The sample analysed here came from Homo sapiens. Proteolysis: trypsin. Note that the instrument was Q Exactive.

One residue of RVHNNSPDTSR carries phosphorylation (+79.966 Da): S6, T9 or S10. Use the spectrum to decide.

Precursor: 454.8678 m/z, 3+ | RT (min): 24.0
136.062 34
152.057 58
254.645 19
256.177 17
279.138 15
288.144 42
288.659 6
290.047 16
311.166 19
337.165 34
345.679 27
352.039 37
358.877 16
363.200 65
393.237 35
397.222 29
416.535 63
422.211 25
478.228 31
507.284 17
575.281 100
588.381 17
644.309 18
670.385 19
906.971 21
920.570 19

Putting the modification on S6 matches y5^2+ at 288.144, y3 at 363.200 and y5 at 575.281; putting it on T9 does not. There is a fit between y5^2+ at 288.144, y3 at 363.200 and y5 at 575.281 and S6, and none between y5^2+ at 288.144, y3 at 363.200 and y5 at 575.281 and S10. With the modification at S6, the peptide reads RVHNNS[Phospho]PDTSR.

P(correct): 99%
Peak annotations: 256.177: b2 | 279.138: y5-H2O^2+ | 288.144: y5^2+ | 311.166: b5^2+ | 345.679: b6-H3PO4^2+ | 363.200: y3 | 393.237: b3 | 422.211: precursor-H3PO4^3+ | 478.228: y4 | 507.284: b4 | 575.281: y5 | 644.309: y6-H3PO4